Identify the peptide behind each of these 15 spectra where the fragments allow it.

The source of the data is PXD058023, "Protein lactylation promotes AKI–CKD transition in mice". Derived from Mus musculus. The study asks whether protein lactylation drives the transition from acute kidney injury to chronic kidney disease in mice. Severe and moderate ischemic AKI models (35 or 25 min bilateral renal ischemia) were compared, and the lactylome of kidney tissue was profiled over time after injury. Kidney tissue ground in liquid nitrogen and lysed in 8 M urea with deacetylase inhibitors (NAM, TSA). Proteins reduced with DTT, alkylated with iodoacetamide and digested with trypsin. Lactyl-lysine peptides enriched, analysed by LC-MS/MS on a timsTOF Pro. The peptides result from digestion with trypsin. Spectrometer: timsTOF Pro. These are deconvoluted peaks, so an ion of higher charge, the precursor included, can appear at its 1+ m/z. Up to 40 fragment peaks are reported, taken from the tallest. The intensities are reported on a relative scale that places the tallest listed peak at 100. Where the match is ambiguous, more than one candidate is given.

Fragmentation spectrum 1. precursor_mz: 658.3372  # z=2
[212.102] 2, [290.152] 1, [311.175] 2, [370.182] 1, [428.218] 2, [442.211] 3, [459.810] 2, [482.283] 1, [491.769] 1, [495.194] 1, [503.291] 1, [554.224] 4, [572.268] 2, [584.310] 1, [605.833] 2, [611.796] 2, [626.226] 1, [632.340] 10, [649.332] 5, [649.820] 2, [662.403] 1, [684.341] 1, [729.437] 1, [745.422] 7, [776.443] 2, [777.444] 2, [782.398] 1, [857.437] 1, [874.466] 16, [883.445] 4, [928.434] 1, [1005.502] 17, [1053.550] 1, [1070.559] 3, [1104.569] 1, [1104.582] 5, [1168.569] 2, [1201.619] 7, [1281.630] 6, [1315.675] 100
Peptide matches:
* NPVMELNEK[+86.0368]R 0.90
Modified residues: hydroxyisobutyrylation on K9
Calculated mass: 1314.6602 Da
Precursor mass error: -0.3 ppm
Intensity explained: 79%
Backbone bonds with an ion: 6 of 9
Precursor neutral mass: 1314.660 Da
Marked peaks:
[212.102] 2 <b2>, [290.152] 1 <unknown>, [311.175] 2 <b3>, [370.182] 1 <unknown>, [428.218] 2 <unknown>, [442.211] 3 <b4>, [459.810] 2 <unknown>, [482.283] 1 <unknown>, [491.769] 1 <unknown>, [495.194] 1 <unknown>, [503.291] 1 <unknown>, [554.224] 4 <b5-17>, [572.268] 2 <unknown>, [584.310] 1 <unknown>, [605.833] 2 <unknown>, [611.796] 2 <unknown>, [626.226] 1 <unknown>, [632.340] 10 <y4>, [649.332] 5 <precursor-18^2+>, [649.820] 2 <precursor-17^2+>, [662.403] 1 <unknown>, [684.341] 1 <b6>, [729.437] 1 <unknown>, [745.422] 7 <y5>, [776.443] 2 <unknown>, [777.444] 2 <unknown>, [782.398] 1 <unknown>, [857.437] 1 <y6-17>, [874.466] 16 <y6>, [883.445] 4 <unknown>, [928.434] 1 <unknown>, [1005.502] 17 <y7>, [1053.550] 1 <unknown>, [1070.559] 3 <unknown>, [1104.569] 1 <y8>, [1104.582] 5 <unknown>, [1168.569] 2 <unknown>, [1201.619] 7 <y9>, [1281.630] 6 <unknown>, [1315.675] 100 <precursor>

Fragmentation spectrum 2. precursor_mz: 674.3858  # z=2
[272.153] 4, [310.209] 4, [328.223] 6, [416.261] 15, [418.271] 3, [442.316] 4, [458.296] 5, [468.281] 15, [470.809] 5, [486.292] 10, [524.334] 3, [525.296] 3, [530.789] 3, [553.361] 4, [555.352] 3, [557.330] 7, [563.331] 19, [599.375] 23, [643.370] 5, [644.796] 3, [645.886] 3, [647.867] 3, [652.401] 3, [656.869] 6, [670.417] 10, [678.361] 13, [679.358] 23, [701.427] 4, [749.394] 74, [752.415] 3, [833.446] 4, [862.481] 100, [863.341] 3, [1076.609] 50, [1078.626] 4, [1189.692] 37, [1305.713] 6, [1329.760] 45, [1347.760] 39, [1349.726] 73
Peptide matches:
* GTIK[+86.0368]LADFGLAR 0.90
Modified residues: hydroxyisobutyrylation on K4
Calculated mass: 1346.7558 Da
Precursor mass error: +0.9 ppm
Intensity explained: 65%
Backbone bonds with an ion: 7 of 11
Precursor neutral mass: 1346.757 Da
Marked peaks:
[272.153] 4 <unknown>, [310.209] 4 <unknown>, [328.223] 6 <internal IK[+86.0368]>, [416.261] 15 <y4>, [418.271] 3 <unknown>, [442.316] 4 <unknown>, [458.296] 5 <a4>, [468.281] 15 <b4-18>, [470.809] 5 <unknown>, [486.292] 10 <b4>, [524.334] 3 <unknown>, [525.296] 3 <unknown>, [530.789] 3 <unknown>, [553.361] 4 <unknown>, [555.352] 3 <unknown>, [557.330] 7 <unknown>, [563.331] 19 <y5>, [599.375] 23 <b5>, [643.370] 5 <unknown>, [644.796] 3 <unknown>, [645.886] 3 <unknown>, [647.867] 3 <unknown>, [652.401] 3 <b6-18>, [656.869] 6 <unknown>, [670.417] 10 <b6>, [678.361] 13 <y6>, [679.358] 23 <unknown>, [701.427] 4 <unknown>, [749.394] 74 <y7>, [752.415] 3 <unknown>, [833.446] 4 <unknown>, [862.481] 100 <y8>, [863.341] 3 <unknown>, [1076.609] 50 <y9>, [1078.626] 4 <unknown>, [1189.692] 37 <y10>, [1305.713] 6 <unknown>, [1329.760] 45 <unknown>, [1347.760] 39 <precursor>, [1349.726] 73 <unknown>

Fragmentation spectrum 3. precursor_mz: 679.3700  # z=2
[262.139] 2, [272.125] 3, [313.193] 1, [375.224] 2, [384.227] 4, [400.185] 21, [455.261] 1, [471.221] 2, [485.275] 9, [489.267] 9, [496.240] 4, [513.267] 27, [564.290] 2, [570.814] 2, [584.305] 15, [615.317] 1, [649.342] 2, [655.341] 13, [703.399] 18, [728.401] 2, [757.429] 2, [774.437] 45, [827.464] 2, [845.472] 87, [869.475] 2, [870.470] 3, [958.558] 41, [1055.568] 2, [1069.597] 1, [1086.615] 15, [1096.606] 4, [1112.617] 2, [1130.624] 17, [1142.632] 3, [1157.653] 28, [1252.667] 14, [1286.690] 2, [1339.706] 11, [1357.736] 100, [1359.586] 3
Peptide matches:
* AEAQIAAK[+86.0368]NLDK 0.90
Modified residues: hydroxyisobutyrylation on K8
Calculated mass: 1356.7249 Da
Precursor mass error: +0.4 ppm
Intensity explained: 87%
Backbone bonds with an ion: 10 of 11
Precursor neutral mass: 1356.725 Da
Marked peaks:
[262.139] 2 <y2>, [272.125] 3 <b3>, [313.193] 1 <unknown>, [375.224] 2 <y3>, [384.227] 4 <internal AQIA>, [400.185] 21 <b4>, [455.261] 1 <unknown>, [471.221] 2 <unknown>, [485.275] 9 <a5>, [489.267] 9 <y4>, [496.240] 4 <b5-17>, [513.267] 27 <b5>, [564.290] 2 <unknown>, [570.814] 2 <y10-17^2+>, [584.305] 15 <b6>, [615.317] 1 <unknown>, [649.342] 2 <unknown>, [655.341] 13 <b7>, [703.399] 18 <y5>, [728.401] 2 <unknown>, [757.429] 2 <unknown>, [774.437] 45 <y6>, [827.464] 2 <y7-18>, [845.472] 87 <y7>, [869.475] 2 <b8>, [870.470] 3 <unknown>, [958.558] 41 <y8>, [1055.568] 2 <unknown>, [1069.597] 1 <y9-17>, [1086.615] 15 <y9>, [1096.606] 4 <b10>, [1112.617] 2 <unknown>, [1130.624] 17 <unknown>, [1142.632] 3 <unknown>, [1157.653] 28 <y10>, [1252.667] 14 <unknown>, [1286.690] 2 <y11>, [1339.706] 11 <unknown>, [1357.736] 100 <precursor>, [1359.586] 3 <unknown>

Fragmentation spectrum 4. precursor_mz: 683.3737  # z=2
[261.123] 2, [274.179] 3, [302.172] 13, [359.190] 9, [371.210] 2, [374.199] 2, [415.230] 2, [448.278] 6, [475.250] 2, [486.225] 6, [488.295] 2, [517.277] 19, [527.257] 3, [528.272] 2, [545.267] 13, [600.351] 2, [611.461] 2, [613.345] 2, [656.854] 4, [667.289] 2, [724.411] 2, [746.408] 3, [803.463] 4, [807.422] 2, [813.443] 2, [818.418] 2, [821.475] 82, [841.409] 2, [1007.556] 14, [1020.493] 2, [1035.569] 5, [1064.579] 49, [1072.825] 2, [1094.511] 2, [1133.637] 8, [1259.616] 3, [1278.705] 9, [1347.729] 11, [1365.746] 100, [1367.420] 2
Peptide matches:
* SK[+86.0368]GWPLYLSTK 0.90
Modified residues: hydroxyisobutyrylation on K2
Calculated mass: 1364.7340 Da
Precursor mass error: -0.8 ppm
Intensity explained: 81%
Backbone bonds with an ion: 6 of 10
Precursor neutral mass: 1364.733 Da
Marked peaks:
[261.123] 2 <unknown>, [274.179] 3 <a2>, [302.172] 13 <b2>, [359.190] 9 <b3>, [371.210] 2 <unknown>, [374.199] 2 <unknown>, [415.230] 2 <unknown>, [448.278] 6 <y4>, [475.250] 2 <unknown>, [486.225] 6 <unknown>, [488.295] 2 <unknown>, [517.277] 19 <a4>, [527.257] 3 <b4-18>, [528.272] 2 <unknown>, [545.267] 13 <b4>, [600.351] 2 <unknown>, [611.461] 2 <unknown>, [613.345] 2 <unknown>, [656.854] 4 <unknown>, [667.289] 2 <unknown>, [724.411] 2 <y6>, [746.408] 3 <unknown>, [803.463] 4 <y7-18>, [807.422] 2 <unknown>, [813.443] 2 <unknown>, [818.418] 2 <unknown>, [821.475] 82 <y7>, [841.409] 2 <unknown>, [1007.556] 14 <y8>, [1020.493] 2 <unknown>, [1035.569] 5 <unknown>, [1064.579] 49 <y9>, [1072.825] 2 <unknown>, [1094.511] 2 <unknown>, [1133.637] 8 <unknown>, [1259.616] 3 <unknown>, [1278.705] 9 <y10>, [1347.729] 11 <unknown>, [1365.746] 100 <precursor>, [1367.420] 2 <unknown>

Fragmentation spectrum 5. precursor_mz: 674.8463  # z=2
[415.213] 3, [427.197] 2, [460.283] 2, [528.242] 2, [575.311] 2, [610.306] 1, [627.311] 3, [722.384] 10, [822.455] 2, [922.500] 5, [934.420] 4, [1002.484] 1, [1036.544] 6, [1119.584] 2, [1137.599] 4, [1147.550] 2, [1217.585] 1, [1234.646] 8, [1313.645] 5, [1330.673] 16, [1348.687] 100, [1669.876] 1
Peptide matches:
* NPTNTVFDAK[+86.0368]R 0.90
Modified residues: hydroxyisobutyrylation on K10
Calculated mass: 1347.6783 Da
Precursor mass error: -0.2 ppm
Intensity explained: 79%
Backbone bonds with an ion: 7 of 10
Precursor neutral mass: 1347.678 Da
Marked peaks:
[415.213] 3 <unknown>, [427.197] 2 <b4>, [460.283] 2 <unknown>, [528.242] 2 <b5>, [575.311] 2 <y4>, [610.306] 1 <unknown>, [627.311] 3 <b6>, [722.384] 10 <y5>, [822.455] 2 <unknown>, [922.500] 5 <y7>, [934.420] 4 <unknown>, [1002.484] 1 <unknown>, [1036.544] 6 <y8>, [1119.584] 2 <y9-18>, [1137.599] 4 <y9>, [1147.550] 2 <unknown>, [1217.585] 1 <unknown>, [1234.646] 8 <y10>, [1313.645] 5 <unknown>, [1330.673] 16 <unknown>, [1348.687] 100 <precursor>, [1669.876] 1 <unknown>

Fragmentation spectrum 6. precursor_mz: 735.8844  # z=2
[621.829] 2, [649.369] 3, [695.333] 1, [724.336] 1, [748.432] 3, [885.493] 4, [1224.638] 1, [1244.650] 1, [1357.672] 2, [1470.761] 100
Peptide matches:
* LDEDLHVK[+86.0368]YPR 0.35
Precursor neutral mass: 1469.754 Da
Marked peaks:
[621.829] 2 <y9^2+>, [649.369] 3 <y4>, [695.333] 1 <unknown>, [724.336] 1 <unknown>, [748.432] 3 <y5>, [885.493] 4 <y6>, [1224.638] 1 <y9-18>, [1244.650] 1 <unknown>, [1357.672] 2 <y10>, [1470.761] 100 <precursor>

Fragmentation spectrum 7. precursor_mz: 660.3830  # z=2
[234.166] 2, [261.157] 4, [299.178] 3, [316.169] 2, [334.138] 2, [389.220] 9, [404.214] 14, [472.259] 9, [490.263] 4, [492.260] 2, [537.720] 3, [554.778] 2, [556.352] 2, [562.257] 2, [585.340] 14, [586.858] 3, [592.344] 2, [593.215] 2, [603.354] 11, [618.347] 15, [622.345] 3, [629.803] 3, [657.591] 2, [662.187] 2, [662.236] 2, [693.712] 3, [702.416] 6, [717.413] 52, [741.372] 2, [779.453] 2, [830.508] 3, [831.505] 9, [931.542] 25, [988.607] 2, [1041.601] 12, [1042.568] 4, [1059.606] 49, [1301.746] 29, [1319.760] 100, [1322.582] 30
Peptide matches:
* FLQTIVK[+86.0368]AEGK 0.90
Modified residues: hydroxyisobutyrylation on K7
Calculated mass: 1318.7497 Da
Precursor mass error: +1.4 ppm
Intensity explained: 75%
Backbone bonds with an ion: 7 of 10
Precursor neutral mass: 1318.751 Da
Marked peaks:
[234.166] 2 <unknown>, [261.157] 4 <b2>, [299.178] 3 <unknown>, [316.169] 2 <unknown>, [334.138] 2 <unknown>, [389.220] 9 <b3>, [404.214] 14 <y4>, [472.259] 9 <b4-18>, [490.263] 4 <b4>, [492.260] 2 <unknown>, [537.720] 3 <unknown>, [554.778] 2 <unknown>, [556.352] 2 <unknown>, [562.257] 2 <unknown>, [585.340] 14 <b5-18>, [586.858] 3 <y10^2+>, [592.344] 2 <unknown>, [593.215] 2 <unknown>, [603.354] 11 <b5>, [618.347] 15 <y5>, [622.345] 3 <unknown>, [629.803] 3 <unknown>, [657.591] 2 <unknown>, [662.187] 2 <unknown>, [662.236] 2 <unknown>, [693.712] 3 <unknown>, [702.416] 6 <b6>, [717.413] 52 <y6>, [741.372] 2 <unknown>, [779.453] 2 <unknown>, [830.508] 3 <y7>, [831.505] 9 <unknown>, [931.542] 25 <y8>, [988.607] 2 <unknown>, [1041.601] 12 <y9-18>, [1042.568] 4 <y9-17>, [1059.606] 49 <y9>, [1301.746] 29 <unknown>, [1319.760] 100 <precursor>, [1322.582] 30 <unknown>

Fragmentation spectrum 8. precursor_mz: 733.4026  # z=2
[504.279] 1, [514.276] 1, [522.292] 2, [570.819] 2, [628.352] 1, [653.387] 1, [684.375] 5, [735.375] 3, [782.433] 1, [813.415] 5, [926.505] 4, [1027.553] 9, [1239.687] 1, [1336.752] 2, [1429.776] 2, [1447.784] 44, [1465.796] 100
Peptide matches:
* EPVITLEGHTK[+86.0368]R 0.75
Precursor neutral mass: 1464.791 Da
Marked peaks:
[504.279] 1 <unknown>, [514.276] 1 <y8^2+>, [522.292] 2 <b5-18>, [570.819] 2 <y9^2+>, [628.352] 1 <unknown>, [653.387] 1 <b6>, [684.375] 5 <y5>, [735.375] 3 <unknown>, [782.433] 1 <b7>, [813.415] 5 <y6>, [926.505] 4 <y7>, [1027.553] 9 <y8>, [1239.687] 1 <y10>, [1336.752] 2 <y11>, [1429.776] 2 <unknown>, [1447.784] 44 <unknown>, [1465.796] 100 <precursor>

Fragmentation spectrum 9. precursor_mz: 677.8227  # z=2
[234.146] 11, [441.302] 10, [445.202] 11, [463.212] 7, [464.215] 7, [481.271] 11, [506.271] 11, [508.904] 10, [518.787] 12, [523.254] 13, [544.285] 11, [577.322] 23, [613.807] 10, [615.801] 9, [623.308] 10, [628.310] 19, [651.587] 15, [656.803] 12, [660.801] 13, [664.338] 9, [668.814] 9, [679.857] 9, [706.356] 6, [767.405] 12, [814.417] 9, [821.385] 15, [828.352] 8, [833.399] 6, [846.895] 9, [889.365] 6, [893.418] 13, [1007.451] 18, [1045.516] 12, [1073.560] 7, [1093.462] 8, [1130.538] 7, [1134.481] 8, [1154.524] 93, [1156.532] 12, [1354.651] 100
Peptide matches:
* SIFDADEEK[+86.0368]SK 0.90
Modified residues: hydroxyisobutyrylation on K9
Calculated mass: 1353.6300 Da
Precursor mass error: +0.6 ppm
Intensity explained: 33%
Backbone bonds with an ion: 7 of 10
Precursor neutral mass: 1353.631 Da
Marked peaks:
[234.146] 11 <y2>, [441.302] 10 <unknown>, [445.202] 11 <b4-18>, [463.212] 7 <b4>, [464.215] 7 <unknown>, [481.271] 11 <unknown>, [506.271] 11 <unknown>, [508.904] 10 <unknown>, [518.787] 12 <unknown>, [523.254] 13 <unknown>, [544.285] 11 <unknown>, [577.322] 23 <y4>, [613.807] 10 <unknown>, [615.801] 9 <unknown>, [623.308] 10 <unknown>, [628.310] 19 <unknown>, [651.587] 15 <unknown>, [656.803] 12 <unknown>, [660.801] 13 <unknown>, [664.338] 9 <unknown>, [668.814] 9 <precursor-18^2+>, [679.857] 9 <unknown>, [706.356] 6 <y5>, [767.405] 12 <unknown>, [814.417] 9 <unknown>, [821.385] 15 <y6>, [828.352] 8 <unknown>, [833.399] 6 <unknown>, [846.895] 9 <unknown>, [889.365] 6 <b8-18>, [893.418] 13 <unknown>, [1007.451] 18 <y8>, [1045.516] 12 <unknown>, [1073.560] 7 <unknown>, [1093.462] 8 <unknown>, [1130.538] 7 <unknown>, [1134.481] 8 <unknown>, [1154.524] 93 <y9>, [1156.532] 12 <unknown>, [1354.651] 100 <unknown>

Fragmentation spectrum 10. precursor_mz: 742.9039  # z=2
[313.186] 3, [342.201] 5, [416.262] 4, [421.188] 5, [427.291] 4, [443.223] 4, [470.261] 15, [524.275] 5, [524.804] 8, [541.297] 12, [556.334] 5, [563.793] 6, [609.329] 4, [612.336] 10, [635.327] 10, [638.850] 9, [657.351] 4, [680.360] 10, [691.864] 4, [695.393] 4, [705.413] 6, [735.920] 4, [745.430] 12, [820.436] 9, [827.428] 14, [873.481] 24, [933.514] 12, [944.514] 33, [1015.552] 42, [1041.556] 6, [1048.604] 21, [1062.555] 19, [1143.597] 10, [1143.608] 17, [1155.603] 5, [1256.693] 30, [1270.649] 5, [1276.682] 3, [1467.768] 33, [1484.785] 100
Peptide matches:
* DLLQAAQDK[+86.0368]LQR 0.90
Modified residues: hydroxyisobutyrylation on K9
Calculated mass: 1483.7995 Da
Precursor mass error: -4.2 ppm
Intensity explained: 41%
Backbone bonds with an ion: 7 of 11
Precursor neutral mass: 1483.793 Da
Marked peaks:
[313.186] 3 <internal LQA>, [342.201] 5 <b3>, [416.262] 4 <y3>, [421.188] 5 <unknown>, [427.291] 4 <unknown>, [443.223] 4 <unknown>, [470.261] 15 <b4>, [524.275] 5 <b5-17>, [524.804] 8 <unknown>, [541.297] 12 <b5>, [556.334] 5 <unknown>, [563.793] 6 <y9-17^2+>, [609.329] 4 <unknown>, [612.336] 10 <b6>, [635.327] 10 <unknown>, [638.850] 9 <unknown>, [657.351] 4 <unknown>, [680.360] 10 <unknown>, [691.864] 4 <unknown>, [695.393] 4 <unknown>, [705.413] 6 <unknown>, [735.920] 4 <unknown>, [745.430] 12 <y5>, [820.436] 9 <unknown>, [827.428] 14 <unknown>, [873.481] 24 <y6>, [933.514] 12 <unknown>, [944.514] 33 <y7>, [1015.552] 42 <y8>, [1041.556] 6 <unknown>, [1048.604] 21 <unknown>, [1062.555] 19 <unknown>, [1143.597] 10 <unknown>, [1143.608] 17 <y9>, [1155.603] 5 <unknown>, [1256.693] 30 <y10>, [1270.649] 5 <unknown>, [1276.682] 3 <unknown>, [1467.768] 33 <unknown>, [1484.785] 100 <unknown>

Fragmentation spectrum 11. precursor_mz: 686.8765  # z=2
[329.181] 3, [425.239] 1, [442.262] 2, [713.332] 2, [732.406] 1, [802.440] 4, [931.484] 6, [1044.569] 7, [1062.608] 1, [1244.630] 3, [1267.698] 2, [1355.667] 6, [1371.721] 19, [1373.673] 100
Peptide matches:
* NK[+86.0368]LEASIENLR 0.35
Precursor neutral mass: 1371.738 Da
Marked peaks:
[329.181] 3 <b2>, [425.239] 1 <b3-17>, [442.262] 2 <b3>, [713.332] 2 <unknown>, [732.406] 1 <unknown>, [802.440] 4 <y7>, [931.484] 6 <y8>, [1044.569] 7 <y9>, [1062.608] 1 <unknown>, [1244.630] 3 <unknown>, [1267.698] 2 <unknown>, [1355.667] 6 <unknown>, [1371.721] 19 <unknown>, [1373.673] 100 <unknown>

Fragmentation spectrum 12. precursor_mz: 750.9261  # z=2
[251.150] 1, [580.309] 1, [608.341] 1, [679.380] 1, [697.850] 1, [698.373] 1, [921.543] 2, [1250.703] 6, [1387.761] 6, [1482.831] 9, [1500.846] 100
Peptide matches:
* IHSEIVK[+86.0368]QSVFK 0.40
Precursor neutral mass: 1499.838 Da
Marked peaks:
[251.150] 1 <b2>, [580.309] 1 <b5>, [608.341] 1 <y5>, [679.380] 1 <b6>, [697.850] 1 <unknown>, [698.373] 1 <unknown>, [921.543] 2 <y7>, [1250.703] 6 <y10>, [1387.761] 6 <y11>, [1482.831] 9 <unknown>, [1500.846] 100 <precursor>

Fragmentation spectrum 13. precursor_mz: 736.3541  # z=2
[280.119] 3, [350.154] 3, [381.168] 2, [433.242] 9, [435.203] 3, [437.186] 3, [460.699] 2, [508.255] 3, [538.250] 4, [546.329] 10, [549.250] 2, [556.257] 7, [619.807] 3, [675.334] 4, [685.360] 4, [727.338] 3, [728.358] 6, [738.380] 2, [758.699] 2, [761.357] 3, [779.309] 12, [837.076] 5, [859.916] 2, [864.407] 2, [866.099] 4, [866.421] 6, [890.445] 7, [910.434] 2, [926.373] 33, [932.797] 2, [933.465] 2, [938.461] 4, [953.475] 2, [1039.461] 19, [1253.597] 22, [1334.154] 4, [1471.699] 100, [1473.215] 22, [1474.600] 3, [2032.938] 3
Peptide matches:
* AFK[+86.0368]LFDDDETGK 0.40
Precursor neutral mass: 1470.694 Da
Marked peaks:
[280.119] 3 <unknown>, [350.154] 3 <unknown>, [381.168] 2 <unknown>, [433.242] 9 <b3>, [435.203] 3 <unknown>, [437.186] 3 <unknown>, [460.699] 2 <unknown>, [508.255] 3 <unknown>, [538.250] 4 <unknown>, [546.329] 10 <b4>, [549.250] 2 <y5>, [556.257] 7 <unknown>, [619.807] 3 <unknown>, [675.334] 4 <unknown>, [685.360] 4 <unknown>, [727.338] 3 <precursor-18^2+>, [728.358] 6 <unknown>, [738.380] 2 <unknown>, [758.699] 2 <unknown>, [761.357] 3 <unknown>, [779.309] 12 <y7>, [837.076] 5 <unknown>, [859.916] 2 <unknown>, [864.407] 2 <unknown>, [866.099] 4 <unknown>, [866.421] 6 <unknown>, [890.445] 7 <unknown>, [910.434] 2 <unknown>, [926.373] 33 <y8>, [932.797] 2 <unknown>, [933.465] 2 <unknown>, [938.461] 4 <unknown>, [953.475] 2 <unknown>, [1039.461] 19 <y9>, [1253.597] 22 <y10>, [1334.154] 4 <unknown>, [1471.699] 100 <precursor>, [1473.215] 22 <unknown>, [1474.600] 3 <unknown>, [2032.938] 3 <unknown>

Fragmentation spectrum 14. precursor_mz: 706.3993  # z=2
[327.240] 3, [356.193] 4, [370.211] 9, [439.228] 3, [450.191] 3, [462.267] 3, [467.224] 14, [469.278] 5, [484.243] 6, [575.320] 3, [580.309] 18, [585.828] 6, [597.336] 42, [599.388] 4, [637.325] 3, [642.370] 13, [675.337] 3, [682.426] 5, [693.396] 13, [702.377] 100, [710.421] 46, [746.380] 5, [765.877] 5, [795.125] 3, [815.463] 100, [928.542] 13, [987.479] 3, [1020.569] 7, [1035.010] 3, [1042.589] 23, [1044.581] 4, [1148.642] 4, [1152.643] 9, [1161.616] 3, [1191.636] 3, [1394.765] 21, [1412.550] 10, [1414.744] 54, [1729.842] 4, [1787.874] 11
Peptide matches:
* INQQLDTK[+86.0368]LPR 0.40
Precursor neutral mass: 1410.784 Da
Marked peaks:
[327.240] 3 <unknown>, [356.193] 4 <b3>, [370.211] 9 <internal QQL>, [439.228] 3 <unknown>, [450.191] 3 <unknown>, [462.267] 3 <unknown>, [467.224] 14 <b4-17>, [469.278] 5 <unknown>, [484.243] 6 <unknown>, [575.320] 3 <unknown>, [580.309] 18 <b5-17>, [585.828] 6 <unknown>, [597.336] 42 <b5>, [599.388] 4 <y4>, [637.325] 3 <unknown>, [642.370] 13 <unknown>, [675.337] 3 <unknown>, [682.426] 5 <y5-18>, [693.396] 13 <unknown>, [702.377] 100 <unknown>, [710.421] 46 <unknown>, [746.380] 5 <unknown>, [765.877] 5 <unknown>, [795.125] 3 <unknown>, [815.463] 100 <y6>, [928.542] 13 <y7>, [987.479] 3 <unknown>, [1020.569] 7 <unknown>, [1035.010] 3 <unknown>, [1042.589] 23 <unknown>, [1044.581] 4 <unknown>, [1148.642] 4 <unknown>, [1152.643] 9 <unknown>, [1161.616] 3 <unknown>, [1191.636] 3 <unknown>, [1394.765] 21 <unknown>, [1412.550] 10 <unknown>, [1414.744] 54 <unknown>, [1729.842] 4 <unknown>, [1787.874] 11 <unknown>

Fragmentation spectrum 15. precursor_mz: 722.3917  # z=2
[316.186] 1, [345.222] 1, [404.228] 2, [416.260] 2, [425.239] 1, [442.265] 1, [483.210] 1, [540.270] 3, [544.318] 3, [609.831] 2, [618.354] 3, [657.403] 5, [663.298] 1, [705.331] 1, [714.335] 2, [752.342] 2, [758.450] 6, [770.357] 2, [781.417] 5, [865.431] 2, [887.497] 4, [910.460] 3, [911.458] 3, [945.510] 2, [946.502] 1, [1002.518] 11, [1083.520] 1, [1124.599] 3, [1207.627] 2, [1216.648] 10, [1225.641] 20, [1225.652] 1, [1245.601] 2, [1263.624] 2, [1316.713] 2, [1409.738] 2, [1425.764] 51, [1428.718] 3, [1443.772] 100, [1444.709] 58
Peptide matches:
* QVK[+86.0368]DETLQAAVR 0.40
Precursor neutral mass: 1442.769 Da
Marked peaks:
[316.186] 1 <unknown>, [345.222] 1 <y3>, [404.228] 2 <unknown>, [416.260] 2 <y4>, [425.239] 1 <b3-17>, [442.265] 1 <b3>, [483.210] 1 <unknown>, [540.270] 3 <b4-17>, [544.318] 3 <y5>, [609.831] 2 <unknown>, [618.354] 3 <unknown>, [657.403] 5 <y6>, [663.298] 1 <unknown>, [705.331] 1 <unknown>, [714.335] 2 <unknown>, [752.342] 2 <unknown>, [758.450] 6 <y7>, [770.357] 2 <b6-17>, [781.417] 5 <unknown>, [865.431] 2 <unknown>, [887.497] 4 <y8>, [910.460] 3 <unknown>, [911.458] 3 <unknown>, [945.510] 2 <unknown>, [946.502] 1 <unknown>, [1002.518] 11 <y9>, [1083.520] 1 <unknown>, [1124.599] 3 <unknown>, [1207.627] 2 <unknown>, [1216.648] 10 <y10>, [1225.641] 20 <unknown>, [1225.652] 1 <unknown>, [1245.601] 2 <unknown>, [1263.624] 2 <unknown>, [1316.713] 2 <unknown>, [1409.738] 2 <unknown>, [1425.764] 51 <unknown>, [1428.718] 3 <unknown>, [1443.772] 100 <precursor>, [1444.709] 58 <unknown>